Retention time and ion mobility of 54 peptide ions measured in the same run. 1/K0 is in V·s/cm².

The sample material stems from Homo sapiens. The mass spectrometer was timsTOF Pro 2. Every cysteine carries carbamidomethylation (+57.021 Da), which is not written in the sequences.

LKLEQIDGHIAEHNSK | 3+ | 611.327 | 41.6 min | 0.935
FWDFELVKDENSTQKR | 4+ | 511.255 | 66.6 min | 0.851
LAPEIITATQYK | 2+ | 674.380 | 61.9 min | 1.037
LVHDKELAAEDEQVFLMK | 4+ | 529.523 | 62.9 min | 0.855
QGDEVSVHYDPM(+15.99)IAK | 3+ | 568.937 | 49.5 min | 0.897
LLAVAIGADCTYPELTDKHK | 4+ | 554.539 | 66.9 min | 0.858
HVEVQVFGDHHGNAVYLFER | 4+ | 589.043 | 65.3 min | 0.930
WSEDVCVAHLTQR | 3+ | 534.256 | 57.0 min | 0.885
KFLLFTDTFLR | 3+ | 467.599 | 86.9 min | 0.802
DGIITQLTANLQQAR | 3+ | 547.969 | 85.0 min | 0.854
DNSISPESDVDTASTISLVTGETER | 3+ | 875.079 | 82.0 min | 1.110
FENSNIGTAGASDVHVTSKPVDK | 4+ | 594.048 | 45.1 min | 0.923
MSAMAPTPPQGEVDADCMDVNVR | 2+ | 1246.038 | 69.1 min | 1.297
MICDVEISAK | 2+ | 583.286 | 53.0 min | 0.959
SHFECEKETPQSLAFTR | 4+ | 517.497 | 48.2 min | 0.870
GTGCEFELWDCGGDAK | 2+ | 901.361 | 69.9 min | 1.089
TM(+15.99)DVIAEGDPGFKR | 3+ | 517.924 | 46.2 min | 0.882
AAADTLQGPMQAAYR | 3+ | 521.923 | 56.9 min | 0.834
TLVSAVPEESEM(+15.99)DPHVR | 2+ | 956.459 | 51.9 min | 1.246
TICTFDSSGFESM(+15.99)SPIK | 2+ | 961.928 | 69.2 min | 1.144
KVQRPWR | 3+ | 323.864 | 25.9 min | 0.704
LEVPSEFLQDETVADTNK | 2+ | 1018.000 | 78.1 min | 1.196
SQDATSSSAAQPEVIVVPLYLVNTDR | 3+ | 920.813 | 96.5 min | 1.025
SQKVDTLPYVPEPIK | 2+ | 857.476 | 64.3 min | 1.124
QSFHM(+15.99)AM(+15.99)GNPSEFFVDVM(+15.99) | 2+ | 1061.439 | 75.5 min | 1.198
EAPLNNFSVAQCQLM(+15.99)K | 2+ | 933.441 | 64.8 min | 1.139
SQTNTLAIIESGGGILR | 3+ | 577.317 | 84.6 min | 0.911
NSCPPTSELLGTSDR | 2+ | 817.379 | 55.0 min | 1.074
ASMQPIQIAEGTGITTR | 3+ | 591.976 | 68.9 min | 0.899
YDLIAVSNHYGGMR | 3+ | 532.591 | 60.9 min | 0.870
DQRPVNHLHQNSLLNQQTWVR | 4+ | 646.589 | 54.7 min | 0.917
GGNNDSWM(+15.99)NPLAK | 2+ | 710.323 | 54.5 min | 1.004
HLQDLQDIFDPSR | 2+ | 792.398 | 73.2 min | 1.058
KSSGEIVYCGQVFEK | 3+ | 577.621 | 52.2 min | 0.880
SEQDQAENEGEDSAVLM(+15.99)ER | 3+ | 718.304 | 46.9 min | 0.980
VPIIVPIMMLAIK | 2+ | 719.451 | 105.0 min | 1.020
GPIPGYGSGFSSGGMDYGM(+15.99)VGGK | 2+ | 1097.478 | 70.7 min | 1.215
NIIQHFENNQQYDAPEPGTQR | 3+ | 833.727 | 57.5 min | 0.957
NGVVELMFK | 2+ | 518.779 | 70.8 min | 0.861
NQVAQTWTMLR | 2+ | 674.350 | 64.0 min | 0.975
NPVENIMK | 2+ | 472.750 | 47.0 min | 0.850
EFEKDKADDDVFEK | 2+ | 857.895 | 39.3 min | 1.117
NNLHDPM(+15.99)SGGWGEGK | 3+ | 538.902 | 35.3 min | 0.813
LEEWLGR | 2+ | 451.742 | 55.0 min | 0.818
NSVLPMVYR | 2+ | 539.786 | 62.0 min | 0.897
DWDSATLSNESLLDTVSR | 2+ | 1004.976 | 85.1 min | 1.175
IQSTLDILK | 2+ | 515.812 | 63.1 min | 0.887
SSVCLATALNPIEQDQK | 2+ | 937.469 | 72.1 min | 1.165
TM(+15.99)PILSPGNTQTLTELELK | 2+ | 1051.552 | 81.6 min | 1.248
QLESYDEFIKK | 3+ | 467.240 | 55.2 min | 0.787
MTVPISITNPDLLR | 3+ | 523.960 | 85.2 min | 0.893
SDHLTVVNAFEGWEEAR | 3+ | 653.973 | 77.5 min | 0.864
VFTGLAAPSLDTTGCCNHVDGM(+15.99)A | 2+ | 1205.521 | 71.4 min | 1.295
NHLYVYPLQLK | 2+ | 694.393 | 64.3 min | 1.052